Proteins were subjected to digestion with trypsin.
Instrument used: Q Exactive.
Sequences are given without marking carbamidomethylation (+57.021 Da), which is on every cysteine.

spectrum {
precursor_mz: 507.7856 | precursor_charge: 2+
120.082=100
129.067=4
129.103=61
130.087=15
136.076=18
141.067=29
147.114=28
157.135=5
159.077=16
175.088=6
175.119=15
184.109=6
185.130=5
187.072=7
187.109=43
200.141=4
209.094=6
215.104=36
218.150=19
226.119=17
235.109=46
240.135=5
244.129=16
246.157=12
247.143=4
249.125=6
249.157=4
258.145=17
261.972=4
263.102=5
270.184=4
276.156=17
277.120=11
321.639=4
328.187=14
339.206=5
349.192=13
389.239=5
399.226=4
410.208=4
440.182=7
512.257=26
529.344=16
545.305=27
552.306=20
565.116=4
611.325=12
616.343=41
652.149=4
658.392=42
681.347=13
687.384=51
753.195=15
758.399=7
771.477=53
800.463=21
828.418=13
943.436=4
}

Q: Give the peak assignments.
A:
175.119: y1+ +R
246.157: y2+ +A
545.305: y5+ +GIE
616.343: y6+ +A
687.384: y7+ +A
800.463: y8+ +I
215.104: b2+ +DV
328.187: b3+ +I
399.226: b4+ +A
187.109: a2+

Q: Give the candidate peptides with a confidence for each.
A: DVIAAGIEAR (confidence 99%)

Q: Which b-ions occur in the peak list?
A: b2, b3 and b4.